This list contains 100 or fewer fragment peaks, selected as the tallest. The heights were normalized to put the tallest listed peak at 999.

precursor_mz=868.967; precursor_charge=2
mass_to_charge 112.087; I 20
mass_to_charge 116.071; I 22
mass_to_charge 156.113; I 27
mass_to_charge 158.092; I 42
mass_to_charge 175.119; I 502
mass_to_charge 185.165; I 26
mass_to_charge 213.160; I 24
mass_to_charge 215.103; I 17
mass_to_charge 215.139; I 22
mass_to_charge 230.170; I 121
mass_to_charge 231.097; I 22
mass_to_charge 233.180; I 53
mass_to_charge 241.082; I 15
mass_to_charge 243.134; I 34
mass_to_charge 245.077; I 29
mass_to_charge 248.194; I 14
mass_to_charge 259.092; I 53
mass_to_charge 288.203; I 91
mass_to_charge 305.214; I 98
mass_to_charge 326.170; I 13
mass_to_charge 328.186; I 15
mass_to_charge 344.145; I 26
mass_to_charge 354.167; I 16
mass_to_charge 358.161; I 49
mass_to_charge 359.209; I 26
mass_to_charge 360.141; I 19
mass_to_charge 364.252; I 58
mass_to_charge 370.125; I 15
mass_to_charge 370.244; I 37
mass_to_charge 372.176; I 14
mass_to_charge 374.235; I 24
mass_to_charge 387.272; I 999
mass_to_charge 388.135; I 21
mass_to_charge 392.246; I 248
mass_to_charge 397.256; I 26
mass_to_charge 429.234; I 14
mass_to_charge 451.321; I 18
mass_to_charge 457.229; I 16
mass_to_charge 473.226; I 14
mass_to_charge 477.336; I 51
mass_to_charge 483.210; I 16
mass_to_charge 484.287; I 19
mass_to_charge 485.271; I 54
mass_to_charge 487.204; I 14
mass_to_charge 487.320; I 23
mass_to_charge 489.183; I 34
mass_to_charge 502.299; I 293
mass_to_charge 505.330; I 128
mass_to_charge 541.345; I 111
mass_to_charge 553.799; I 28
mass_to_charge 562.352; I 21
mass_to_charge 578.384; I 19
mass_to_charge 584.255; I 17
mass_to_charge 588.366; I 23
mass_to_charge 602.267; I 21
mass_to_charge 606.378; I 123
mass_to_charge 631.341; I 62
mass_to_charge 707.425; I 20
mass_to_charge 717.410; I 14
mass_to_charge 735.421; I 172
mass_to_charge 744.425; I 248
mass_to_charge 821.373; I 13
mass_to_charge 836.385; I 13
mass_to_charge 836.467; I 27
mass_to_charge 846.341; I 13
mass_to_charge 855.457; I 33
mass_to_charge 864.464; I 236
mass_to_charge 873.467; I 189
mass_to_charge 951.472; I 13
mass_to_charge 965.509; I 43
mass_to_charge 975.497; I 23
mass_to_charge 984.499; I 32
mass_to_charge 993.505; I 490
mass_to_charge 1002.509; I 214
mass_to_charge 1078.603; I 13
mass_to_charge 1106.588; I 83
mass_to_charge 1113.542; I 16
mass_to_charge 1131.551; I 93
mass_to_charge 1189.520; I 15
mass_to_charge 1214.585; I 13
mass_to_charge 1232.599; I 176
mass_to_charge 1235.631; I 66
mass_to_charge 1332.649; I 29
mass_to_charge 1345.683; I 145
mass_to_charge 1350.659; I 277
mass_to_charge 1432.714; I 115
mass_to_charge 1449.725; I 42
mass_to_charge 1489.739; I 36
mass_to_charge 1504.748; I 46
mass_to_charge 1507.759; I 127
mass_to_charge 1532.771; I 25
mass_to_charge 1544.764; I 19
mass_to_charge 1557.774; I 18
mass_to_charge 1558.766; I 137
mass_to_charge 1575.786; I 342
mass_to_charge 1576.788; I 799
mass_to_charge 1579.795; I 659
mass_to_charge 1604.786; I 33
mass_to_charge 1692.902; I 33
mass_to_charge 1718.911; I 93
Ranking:
* [TMTpro]-SLTEEEIEDVLR (prob. 0.99)
Monoisotopic mass: 1735.9164 Da
Share of listed intensity explained: 66%
Cleavages seen: 11 of 11
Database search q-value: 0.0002
Protein: Arylamine N-acetyltransferase 2 (Nat2, P50295)
Peak assignments:
112.087 immonium R-NH3
158.092 y1-NH3
175.119 y1
185.165 internal VL-CO
213.160 internal VL
215.103 internal DV
215.139 internal LT
231.097 internal TE
241.082 internal EE-H2O
243.134 internal EI
245.077 internal ED
259.092 internal EE
288.203 y2
305.214 tag ion
328.186 internal DVL
344.145 internal EDV
354.167 internal EEI-H2O
358.161 internal IED
360.141 internal TEE
364.252 a1
370.125 internal EEE-H2O
370.244 y3-NH3
372.176 internal EEI
387.272 y3
388.135 internal EEE
392.246 b1
457.229 internal IEDV
473.226 internal LTEE
477.336 a2
484.287 y4-H2O
485.271 y4-NH3
487.204 internal EIED
487.320 b2-H2O
489.183 internal TEEE
502.299 y4
505.330 b2
578.384 a3
588.366 b3-H2O
606.378 b3
631.341 y5
707.425 a4
717.410 b4-H2O
735.421 b4
744.425 y6
836.467 a5
855.457 y7-H2O
864.464 b5
873.467 y7
965.509 a6
975.497 b6-H2O
984.499 y8-H2O
993.505 b6
1002.509 y8
1106.588 b7
1113.542 y9-H2O
1131.551 y9
1214.585 y10-H2O
1232.599 y10
1235.631 b8
1332.649 b9-H2O
1345.683 y11
1350.659 b9
1449.725 b10

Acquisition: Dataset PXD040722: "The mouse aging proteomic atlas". Sampled organism(s): Mus musculus. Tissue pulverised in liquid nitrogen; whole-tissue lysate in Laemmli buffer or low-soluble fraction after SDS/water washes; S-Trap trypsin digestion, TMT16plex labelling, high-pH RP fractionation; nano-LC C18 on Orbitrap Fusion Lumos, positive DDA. Conditions of this sample: strain: C57BL/6J; genotype: wild type; mixed in run: ages 6, 15, 24 and 30 months. Proteins were proteolysed with trypsin. Run on Orbitrap Fusion Lumos.